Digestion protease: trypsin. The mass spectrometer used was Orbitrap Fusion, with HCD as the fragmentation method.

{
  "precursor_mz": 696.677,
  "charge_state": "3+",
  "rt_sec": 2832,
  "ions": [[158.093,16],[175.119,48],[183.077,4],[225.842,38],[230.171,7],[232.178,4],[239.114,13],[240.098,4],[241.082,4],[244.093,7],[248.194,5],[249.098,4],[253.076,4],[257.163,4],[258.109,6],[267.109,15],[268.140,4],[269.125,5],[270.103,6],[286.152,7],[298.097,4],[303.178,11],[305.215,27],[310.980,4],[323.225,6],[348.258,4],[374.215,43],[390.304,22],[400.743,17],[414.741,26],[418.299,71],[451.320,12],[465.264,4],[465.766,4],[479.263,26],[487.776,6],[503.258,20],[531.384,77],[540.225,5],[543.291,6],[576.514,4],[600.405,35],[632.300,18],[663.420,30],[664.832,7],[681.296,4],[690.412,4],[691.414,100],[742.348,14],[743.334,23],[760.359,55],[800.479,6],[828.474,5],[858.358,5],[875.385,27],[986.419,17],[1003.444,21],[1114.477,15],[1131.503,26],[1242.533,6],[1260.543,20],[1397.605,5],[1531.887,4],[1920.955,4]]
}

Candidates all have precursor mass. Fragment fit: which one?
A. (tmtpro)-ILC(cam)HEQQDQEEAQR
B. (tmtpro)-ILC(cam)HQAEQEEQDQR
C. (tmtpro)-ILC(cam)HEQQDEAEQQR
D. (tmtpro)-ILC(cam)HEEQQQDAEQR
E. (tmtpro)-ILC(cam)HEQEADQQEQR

Candidate A: (tmtpro)-ILC(cam)HEQQDQEEAQR. Matched b and y ions per candidate: 19 for A, 9 for B, 16 for C, 12 for D and 13 for E.

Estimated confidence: confident, 99%
Peak identities:
y1-NH3: 158.093
y1: 175.119
int HE-CO: 239.114
int EQ-H2O: 240.098
int QD: 244.093
int HE-H2O: 249.098
int EQ: 258.109
int HE: 267.109
int C(cam)H-CO: 270.103
y2-NH3: 286.152
int C(cam)H: 298.097
y2: 303.178
cleaved tag: 305.215
y3: 374.215
a1: 390.304
b4^2: 414.741
b1: 418.299
b5^2: 479.263
y4: 503.258
b2: 531.384
int LC(cam)HE: 540.225
b6^2: 543.291
y5: 632.300
a3: 663.420
b8^2: 664.832
b3: 691.414
y6-H2O: 742.348
y6-NH3: 743.334
y6: 760.359
a4: 800.479
b4: 828.474
y7-NH3: 858.358
y7: 875.385
y8-NH3: 986.419
y8: 1003.444
y9-NH3: 1114.477
y9: 1131.503
y10-H2O: 1242.533
y10: 1260.543
y11: 1397.605